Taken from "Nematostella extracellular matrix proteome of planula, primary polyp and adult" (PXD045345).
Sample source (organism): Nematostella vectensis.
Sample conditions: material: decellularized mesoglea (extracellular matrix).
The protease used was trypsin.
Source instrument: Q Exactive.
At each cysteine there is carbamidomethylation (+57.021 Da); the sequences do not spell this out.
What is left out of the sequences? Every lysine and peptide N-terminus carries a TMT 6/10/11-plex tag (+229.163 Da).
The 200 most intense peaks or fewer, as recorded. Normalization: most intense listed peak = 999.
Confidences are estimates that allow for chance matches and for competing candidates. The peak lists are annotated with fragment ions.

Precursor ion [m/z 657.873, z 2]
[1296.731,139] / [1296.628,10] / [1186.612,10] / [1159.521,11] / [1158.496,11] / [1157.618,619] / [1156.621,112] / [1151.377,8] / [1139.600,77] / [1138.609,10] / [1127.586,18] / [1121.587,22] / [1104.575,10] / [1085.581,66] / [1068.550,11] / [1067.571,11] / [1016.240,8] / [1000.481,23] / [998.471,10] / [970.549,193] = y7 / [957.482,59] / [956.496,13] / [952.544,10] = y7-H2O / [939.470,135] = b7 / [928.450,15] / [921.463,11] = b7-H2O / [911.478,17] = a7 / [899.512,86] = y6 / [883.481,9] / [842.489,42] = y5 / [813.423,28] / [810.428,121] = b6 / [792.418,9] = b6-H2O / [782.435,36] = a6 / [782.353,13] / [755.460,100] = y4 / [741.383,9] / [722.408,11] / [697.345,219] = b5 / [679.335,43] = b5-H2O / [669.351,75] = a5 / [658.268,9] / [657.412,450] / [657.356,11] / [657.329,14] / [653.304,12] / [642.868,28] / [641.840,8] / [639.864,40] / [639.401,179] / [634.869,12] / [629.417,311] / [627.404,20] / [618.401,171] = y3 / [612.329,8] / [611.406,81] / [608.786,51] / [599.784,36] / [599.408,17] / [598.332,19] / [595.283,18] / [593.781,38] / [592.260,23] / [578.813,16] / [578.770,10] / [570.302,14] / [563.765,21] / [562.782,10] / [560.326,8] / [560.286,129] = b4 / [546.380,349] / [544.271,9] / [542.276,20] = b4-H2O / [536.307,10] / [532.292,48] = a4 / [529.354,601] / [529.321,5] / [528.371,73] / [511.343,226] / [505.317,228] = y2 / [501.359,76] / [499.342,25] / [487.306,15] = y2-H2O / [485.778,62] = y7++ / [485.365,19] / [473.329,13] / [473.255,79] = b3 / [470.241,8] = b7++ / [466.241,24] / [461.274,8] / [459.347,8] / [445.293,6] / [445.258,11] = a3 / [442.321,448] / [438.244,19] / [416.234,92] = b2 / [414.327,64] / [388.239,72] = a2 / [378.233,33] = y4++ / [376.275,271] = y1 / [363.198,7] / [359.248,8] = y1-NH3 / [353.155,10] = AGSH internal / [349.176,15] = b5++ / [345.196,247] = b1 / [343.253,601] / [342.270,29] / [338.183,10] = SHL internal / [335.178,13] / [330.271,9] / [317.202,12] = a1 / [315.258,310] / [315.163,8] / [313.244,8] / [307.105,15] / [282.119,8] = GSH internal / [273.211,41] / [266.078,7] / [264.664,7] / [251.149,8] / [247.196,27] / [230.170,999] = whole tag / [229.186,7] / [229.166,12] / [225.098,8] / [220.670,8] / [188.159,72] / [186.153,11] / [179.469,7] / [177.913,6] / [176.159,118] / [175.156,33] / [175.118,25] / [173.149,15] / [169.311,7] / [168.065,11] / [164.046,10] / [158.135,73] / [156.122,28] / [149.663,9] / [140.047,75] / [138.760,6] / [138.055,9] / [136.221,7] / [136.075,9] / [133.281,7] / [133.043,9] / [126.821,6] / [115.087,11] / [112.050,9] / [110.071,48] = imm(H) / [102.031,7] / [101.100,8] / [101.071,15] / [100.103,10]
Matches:
1. DAGSHLEK 0.99
Chemical formula: C51[13C]8H97N13[15N]2O18; Matched intensity: 36%; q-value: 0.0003; Observed mass: 1313.731 Da